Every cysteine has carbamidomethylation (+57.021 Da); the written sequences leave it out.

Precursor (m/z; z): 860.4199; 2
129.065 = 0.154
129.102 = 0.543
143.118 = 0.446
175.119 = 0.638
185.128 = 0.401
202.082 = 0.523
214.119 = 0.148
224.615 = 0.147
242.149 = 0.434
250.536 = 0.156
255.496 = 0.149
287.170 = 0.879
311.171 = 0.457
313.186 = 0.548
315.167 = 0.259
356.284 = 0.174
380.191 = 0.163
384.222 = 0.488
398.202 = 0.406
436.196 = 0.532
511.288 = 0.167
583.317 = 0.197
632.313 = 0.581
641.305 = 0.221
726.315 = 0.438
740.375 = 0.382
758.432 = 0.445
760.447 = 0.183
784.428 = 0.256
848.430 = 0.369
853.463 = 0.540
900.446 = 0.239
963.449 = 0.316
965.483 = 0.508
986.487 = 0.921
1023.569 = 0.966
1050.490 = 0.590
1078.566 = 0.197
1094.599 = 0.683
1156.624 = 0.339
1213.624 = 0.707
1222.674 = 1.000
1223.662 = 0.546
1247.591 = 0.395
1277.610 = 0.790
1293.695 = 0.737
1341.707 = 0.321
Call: SGGIQGGISN(+0.98)GEIINM(+15.99)R 0.99
Modified residues: deamidation on N10 and oxidation on M16
Mass error: -0.3 ppm
Share of listed intensity explained: 33%
Neutral mass: 1718.825 Da
Residues the ladder does not order: S1-G3, G6-I8, G11-I14, N15-M16
Annotation:
y1: 175.119
y3: 436.196
y7: 848.430
y8: 963.449
y9: 1050.490
y12: 1277.610
b3: 202.082
b4: 315.167
y7-CH4SO: 784.428
y9-CH4SO: 986.487
y12-CH4SO: 1213.624
a4: 287.170

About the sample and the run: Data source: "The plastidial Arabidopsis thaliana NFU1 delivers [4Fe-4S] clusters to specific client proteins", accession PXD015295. Organism(s): Arabidopsis thaliana. Sample details: material: seedlings; time: 14 days; extract: anti-GFP co-immunoprecipitate. Peptides were generated by digestion with trypsin. Which instrument? Q Exactive. The software merged each recognised isotope cluster into one peak at charge 1.